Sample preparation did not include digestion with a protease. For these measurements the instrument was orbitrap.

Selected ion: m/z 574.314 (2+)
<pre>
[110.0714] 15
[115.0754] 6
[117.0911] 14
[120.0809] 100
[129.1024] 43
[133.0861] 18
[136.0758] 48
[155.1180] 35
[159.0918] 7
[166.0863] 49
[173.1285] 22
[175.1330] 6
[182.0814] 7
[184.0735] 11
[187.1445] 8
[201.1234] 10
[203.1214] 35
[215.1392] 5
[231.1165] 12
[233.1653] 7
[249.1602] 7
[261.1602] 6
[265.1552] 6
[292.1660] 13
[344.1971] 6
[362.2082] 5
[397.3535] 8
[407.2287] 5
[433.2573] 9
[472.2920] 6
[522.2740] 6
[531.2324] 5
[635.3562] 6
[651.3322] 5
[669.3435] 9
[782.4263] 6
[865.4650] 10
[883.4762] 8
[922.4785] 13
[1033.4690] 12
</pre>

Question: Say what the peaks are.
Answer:
166.0863 y1
265.1552 y2
231.1165 b2
522.2740 b4
669.3435 b5
782.4263 b6
883.4762 b7
651.3322 b5-H2O
865.4650 b7-H2O
203.1214 a2
173.1285 int. TV-CO
187.1445 int. LT-CO
201.1234 int. TV
215.1392 int. LT
233.1653 int. FL-CO
261.1602 int. FL
292.1660 int. YK
344.1971 int. FLT-H2O
362.2082 int. FLT
120.0809 Imm-F
136.0758 Imm-Y

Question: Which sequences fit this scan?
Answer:
1. VMYKFLTVF [confident, 99%]